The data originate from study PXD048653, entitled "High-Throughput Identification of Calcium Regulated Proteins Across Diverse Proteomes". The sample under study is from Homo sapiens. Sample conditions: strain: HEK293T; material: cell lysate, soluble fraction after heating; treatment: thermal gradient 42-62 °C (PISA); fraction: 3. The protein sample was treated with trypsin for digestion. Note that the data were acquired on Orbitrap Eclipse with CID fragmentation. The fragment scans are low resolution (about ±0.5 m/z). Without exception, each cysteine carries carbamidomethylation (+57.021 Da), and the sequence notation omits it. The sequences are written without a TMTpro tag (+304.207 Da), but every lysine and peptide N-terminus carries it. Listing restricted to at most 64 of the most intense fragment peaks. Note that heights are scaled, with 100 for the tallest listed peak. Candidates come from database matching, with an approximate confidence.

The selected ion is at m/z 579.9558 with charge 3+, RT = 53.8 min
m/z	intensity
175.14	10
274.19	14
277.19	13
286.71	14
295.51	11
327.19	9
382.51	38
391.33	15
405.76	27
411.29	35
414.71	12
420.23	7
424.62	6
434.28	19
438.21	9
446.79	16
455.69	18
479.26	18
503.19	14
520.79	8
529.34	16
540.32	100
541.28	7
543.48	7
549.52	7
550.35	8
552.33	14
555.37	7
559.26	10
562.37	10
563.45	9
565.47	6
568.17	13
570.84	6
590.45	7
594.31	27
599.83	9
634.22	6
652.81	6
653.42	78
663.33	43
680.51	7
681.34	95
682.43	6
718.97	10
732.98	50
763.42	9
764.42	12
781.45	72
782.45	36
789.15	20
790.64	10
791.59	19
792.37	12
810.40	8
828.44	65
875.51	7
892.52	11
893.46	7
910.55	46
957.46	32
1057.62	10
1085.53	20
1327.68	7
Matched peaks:
175.14 → y1
274.19 → y2
411.29 → y3
540.32 → y4
653.42 → y5
327.19 → y5^2
781.45 → y6
391.33 → y6^2
910.55 → y7
455.69 → y7^2
1057.62 → y8
529.34 → y8^2
382.51 → y9^3
652.81 → y10^2
434.28 → b1
594.31 → b2
681.34 → b3
828.44 → b4
414.71 → b4^2
957.46 → b5
479.26 → b5^2
1085.53 → b6
543.48 → b6^2
599.83 → b7^2
1327.68 → b8
732.98 → b9^2
763.42 → y6-H2O
764.42 → y6-NH3
892.52 → y7-H2O
446.79 → y7-H2O^2
663.33 → b3-H2O
810.40 → b4-H2O
541.28 → y4 13C
682.43 → b3 13C
Rank 1: ECSFEQLEHVR
Confidence in the match: almost certain
Mods: only the fixed ones
Molecular formula: C68[13C]7H117N19[15N]2O24S
Theoretical neutral mass: 1736.8477 Da
Precursor mass error: -1.2 ppm
Backbone bonds with an ion: 10 of 10
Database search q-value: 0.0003
Neutral mass: 1736.846 Da
Stretches of unproven order: none